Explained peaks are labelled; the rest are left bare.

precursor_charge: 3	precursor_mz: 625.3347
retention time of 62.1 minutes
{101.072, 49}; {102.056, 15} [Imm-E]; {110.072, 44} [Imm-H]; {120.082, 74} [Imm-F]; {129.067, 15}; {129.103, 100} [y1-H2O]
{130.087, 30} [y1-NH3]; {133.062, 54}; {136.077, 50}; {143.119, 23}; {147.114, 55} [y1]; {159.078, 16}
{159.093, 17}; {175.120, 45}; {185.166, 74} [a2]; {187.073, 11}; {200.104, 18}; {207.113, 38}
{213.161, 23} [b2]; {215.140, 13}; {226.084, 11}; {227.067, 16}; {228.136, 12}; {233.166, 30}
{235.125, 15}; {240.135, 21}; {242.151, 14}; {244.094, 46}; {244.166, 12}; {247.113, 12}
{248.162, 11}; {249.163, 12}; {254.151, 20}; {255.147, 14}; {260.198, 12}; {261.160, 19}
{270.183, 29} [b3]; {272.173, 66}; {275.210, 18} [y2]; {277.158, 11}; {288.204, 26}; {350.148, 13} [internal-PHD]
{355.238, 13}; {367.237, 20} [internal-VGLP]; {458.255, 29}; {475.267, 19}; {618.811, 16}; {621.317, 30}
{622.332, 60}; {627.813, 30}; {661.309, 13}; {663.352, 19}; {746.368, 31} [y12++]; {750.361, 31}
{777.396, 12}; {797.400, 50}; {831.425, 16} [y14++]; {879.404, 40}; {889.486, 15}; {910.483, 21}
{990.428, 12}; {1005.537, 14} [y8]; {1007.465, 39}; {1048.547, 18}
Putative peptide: IVGLPHDHPDFEIEKK, strong
Modified residues: none
Intensity explained: 32%
Cleavages seen: 6 of 15
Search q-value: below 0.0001
Likely interfering peptide: DQQEEYWPR/2 at m/z 625.78, with 175.120 -> y1; 244.094 -> b2; 272.173 -> y2; 458.255 -> y3; 621.317 -> y4; 750.361 -> y5; 879.404 -> y6; 1007.465 -> y7

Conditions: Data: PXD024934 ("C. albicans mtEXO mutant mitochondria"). The specimen is from Candida albicans. Proteolysis: trypsin. Measured on LTQ Orbitrap Elite (HCD).